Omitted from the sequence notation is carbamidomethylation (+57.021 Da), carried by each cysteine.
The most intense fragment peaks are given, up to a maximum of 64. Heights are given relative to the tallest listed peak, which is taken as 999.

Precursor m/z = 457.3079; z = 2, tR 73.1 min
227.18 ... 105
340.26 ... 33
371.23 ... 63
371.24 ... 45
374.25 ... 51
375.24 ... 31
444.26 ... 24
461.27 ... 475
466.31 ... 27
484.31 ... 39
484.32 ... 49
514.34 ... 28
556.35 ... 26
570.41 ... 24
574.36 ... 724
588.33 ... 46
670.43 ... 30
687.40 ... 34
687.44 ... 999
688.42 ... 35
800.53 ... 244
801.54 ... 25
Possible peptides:
1) LLLLSGIGK, probability 0.99
Mods: none
Calculated monoisotopic mass: 912.6008 Da
Mass error: +0.5 ppm
Share of listed intensity explained: 86%
Cleavages seen: 5 of 8
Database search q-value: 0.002
Order not shown by the fragments: G6-K9
What each peak is:
- 374.25: y4
- 461.27: y5
- 574.36: y6
- 687.44: y7
- 800.53: y8
- 227.18: b2
- 340.26: b3
- 556.35: y6-H2O
- 371.23: int. LLSG

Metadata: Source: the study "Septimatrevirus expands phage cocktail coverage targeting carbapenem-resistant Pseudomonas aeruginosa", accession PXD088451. The protease used was trypsin. Spectrometer: timsTOF HT.